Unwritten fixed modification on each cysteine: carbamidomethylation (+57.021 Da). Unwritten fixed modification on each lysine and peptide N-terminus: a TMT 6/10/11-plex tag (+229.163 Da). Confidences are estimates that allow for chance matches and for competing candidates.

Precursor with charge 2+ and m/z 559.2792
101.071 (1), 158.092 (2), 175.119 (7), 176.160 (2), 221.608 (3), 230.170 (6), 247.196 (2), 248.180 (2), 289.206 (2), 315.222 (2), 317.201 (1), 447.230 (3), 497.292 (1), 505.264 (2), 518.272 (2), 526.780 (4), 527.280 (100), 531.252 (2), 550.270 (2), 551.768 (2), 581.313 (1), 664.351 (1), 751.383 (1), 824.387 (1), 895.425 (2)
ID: SYTM[Oxidation]SQR (tentative, 55%); another sequence or form (tentative, 45%)
Observed mass: 1116.544 Da
What each peak is:
- 101.071: imm Q
- 158.092: y1-NH3
- 175.119: y1
- 230.170: intact tag
- 289.206: a1
- 317.201: b1
- 527.280: p-CH4SO 2+
- 550.270: p-H2O 2+
- 581.313: b3
- 664.351: b4-CH4SO
- 751.383: b5-CH4SO

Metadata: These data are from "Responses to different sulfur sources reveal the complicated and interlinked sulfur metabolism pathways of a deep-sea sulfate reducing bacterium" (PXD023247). The analysed material came from Oceanidesulfovibrio marinus. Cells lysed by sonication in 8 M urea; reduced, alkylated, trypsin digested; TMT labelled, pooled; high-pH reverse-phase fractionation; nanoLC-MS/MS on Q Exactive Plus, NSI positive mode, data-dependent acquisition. Sample conditions: run type: fraction series; strain: CS1; material: cells. Enzyme used for proteolysis: trypsin. Peptides were fragmented with HCD and the spectra were recorded on Q Exactive Plus.